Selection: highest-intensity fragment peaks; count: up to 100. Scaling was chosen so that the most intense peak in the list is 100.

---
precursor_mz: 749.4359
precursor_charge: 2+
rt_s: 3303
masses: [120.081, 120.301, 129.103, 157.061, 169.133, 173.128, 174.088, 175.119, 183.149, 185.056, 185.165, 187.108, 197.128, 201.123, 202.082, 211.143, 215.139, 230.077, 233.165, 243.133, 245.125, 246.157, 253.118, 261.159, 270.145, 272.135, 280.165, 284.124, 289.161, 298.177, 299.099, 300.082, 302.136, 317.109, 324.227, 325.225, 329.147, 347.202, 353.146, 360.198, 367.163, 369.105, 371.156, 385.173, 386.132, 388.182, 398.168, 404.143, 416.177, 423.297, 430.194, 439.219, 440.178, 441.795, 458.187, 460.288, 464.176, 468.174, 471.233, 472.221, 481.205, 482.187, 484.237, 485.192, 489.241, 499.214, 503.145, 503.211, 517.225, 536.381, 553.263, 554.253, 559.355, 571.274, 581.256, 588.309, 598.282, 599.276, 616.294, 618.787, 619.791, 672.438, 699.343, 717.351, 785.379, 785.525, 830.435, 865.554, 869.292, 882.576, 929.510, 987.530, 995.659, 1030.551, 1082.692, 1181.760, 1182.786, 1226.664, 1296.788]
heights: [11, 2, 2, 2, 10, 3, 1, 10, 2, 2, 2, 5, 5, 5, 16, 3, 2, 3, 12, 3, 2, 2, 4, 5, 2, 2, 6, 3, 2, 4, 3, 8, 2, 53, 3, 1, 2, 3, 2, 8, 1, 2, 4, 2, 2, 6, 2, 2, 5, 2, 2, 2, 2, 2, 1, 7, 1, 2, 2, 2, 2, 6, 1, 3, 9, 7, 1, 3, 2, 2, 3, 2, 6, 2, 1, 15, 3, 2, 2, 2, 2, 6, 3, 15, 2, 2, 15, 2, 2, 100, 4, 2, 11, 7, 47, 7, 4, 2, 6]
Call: no reliable match
Measured neutral mass: 1496.857 Da

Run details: Protein cleavage by trypsin. MS/MS fragmentation: HCD.